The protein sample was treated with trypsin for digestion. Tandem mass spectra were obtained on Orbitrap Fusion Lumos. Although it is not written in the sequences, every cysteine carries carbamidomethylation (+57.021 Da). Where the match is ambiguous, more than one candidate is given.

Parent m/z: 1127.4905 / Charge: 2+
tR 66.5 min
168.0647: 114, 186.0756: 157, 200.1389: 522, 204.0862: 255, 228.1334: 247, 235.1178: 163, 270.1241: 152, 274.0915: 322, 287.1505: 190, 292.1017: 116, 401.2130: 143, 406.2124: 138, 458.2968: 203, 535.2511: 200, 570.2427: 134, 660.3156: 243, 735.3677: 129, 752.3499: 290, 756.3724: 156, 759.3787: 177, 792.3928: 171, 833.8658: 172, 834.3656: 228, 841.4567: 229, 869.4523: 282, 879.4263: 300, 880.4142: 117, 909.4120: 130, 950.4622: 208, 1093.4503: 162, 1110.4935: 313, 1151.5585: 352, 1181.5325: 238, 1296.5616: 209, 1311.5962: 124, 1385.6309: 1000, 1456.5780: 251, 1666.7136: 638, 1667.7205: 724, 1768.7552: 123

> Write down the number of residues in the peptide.
Its length is 21 residues.

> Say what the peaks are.
200.1389 -> a(2); 228.1334 -> b(2); 406.2124 -> y(3); 535.2511 -> y(4); 735.3677 -> y(6); 792.3928 -> y(7); 833.8658 -> y(15)++; 834.3656 -> y(15)++ iso1; 879.4263 -> y(8); 950.4622 -> y(9); 1110.4935 -> y(10); 1181.5325 -> y(11); 1296.5616 -> y(12); 1456.5780 -> y(13); 1666.7136 -> y(15); 1667.7205 -> y(15) iso1

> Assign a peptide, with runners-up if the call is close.
NIDGSTPLCDACASGSIECVK - almost certain, 99%

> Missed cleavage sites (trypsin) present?
No missed sites.

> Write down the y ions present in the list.
y3, y4, y6, y7, y8, y9, y10, y11, y12, y13 and y15.